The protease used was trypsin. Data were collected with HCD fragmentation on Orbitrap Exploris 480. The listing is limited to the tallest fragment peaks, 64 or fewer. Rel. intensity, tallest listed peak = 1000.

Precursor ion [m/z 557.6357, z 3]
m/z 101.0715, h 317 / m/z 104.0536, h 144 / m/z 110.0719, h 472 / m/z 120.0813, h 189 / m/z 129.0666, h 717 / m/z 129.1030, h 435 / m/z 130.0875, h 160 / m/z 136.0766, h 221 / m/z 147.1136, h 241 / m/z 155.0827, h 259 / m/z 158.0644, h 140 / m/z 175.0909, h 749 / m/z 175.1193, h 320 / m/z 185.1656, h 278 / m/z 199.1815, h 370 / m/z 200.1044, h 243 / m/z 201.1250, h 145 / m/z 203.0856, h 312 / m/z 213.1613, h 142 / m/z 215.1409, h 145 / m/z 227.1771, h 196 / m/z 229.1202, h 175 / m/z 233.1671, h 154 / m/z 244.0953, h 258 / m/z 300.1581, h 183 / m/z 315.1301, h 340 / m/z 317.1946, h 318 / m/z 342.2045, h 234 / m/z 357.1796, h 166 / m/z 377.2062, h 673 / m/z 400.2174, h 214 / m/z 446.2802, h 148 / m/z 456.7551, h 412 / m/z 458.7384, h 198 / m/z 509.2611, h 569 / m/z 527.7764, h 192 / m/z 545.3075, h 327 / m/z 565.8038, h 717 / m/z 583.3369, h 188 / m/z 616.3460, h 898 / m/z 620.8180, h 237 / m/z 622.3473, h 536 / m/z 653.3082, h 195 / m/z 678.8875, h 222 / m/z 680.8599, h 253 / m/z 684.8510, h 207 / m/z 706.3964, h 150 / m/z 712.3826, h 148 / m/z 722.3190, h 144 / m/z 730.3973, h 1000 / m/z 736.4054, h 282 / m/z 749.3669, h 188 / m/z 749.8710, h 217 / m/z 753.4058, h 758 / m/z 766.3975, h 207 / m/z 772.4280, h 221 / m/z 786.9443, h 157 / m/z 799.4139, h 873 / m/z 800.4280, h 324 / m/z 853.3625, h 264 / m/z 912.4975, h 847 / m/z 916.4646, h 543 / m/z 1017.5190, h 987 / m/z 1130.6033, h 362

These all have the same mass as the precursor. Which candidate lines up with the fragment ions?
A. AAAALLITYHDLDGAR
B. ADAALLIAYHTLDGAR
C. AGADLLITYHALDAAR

C - AGADLLITYHALDAAR.

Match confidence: 99%
Peak annotations: [(1017.5190, "y9"), (616.3460, "y6"), (753.4058, "y7"), (565.8038, "y10(2+)"), (129.0666, "b2"), (377.2062, "y7(2+)"), (509.2611, "y9(2+)"), (916.4646, "y8"), (622.3473, "y11(2+)"), (110.0719, "imm. H"), (199.1815, "int(LL-CO)"), (1130.6033, "y10"), (315.1301, "b4"), (545.3075, "y5"), (800.4280, "y15(2+)"), (175.1193, "y1"), (317.1946, "y3"), (101.0715, "a2"), (736.4054, "y13(2+)"), (244.0953, "int(GAD)"), (200.1044, "b3"), (342.2045, "int(DLL)"), (678.8875, "y12(2+)"), (136.0766, "imm. Y"), (458.7384, "y8(2+)"), (227.1771, "int(LL)"), (300.1581, "int(ADL)"), (229.1202, "int(DL)"), (357.1796, "int(GADL)"), (215.1409, "int(IT)"), (201.1250, "int(DL-CO)")]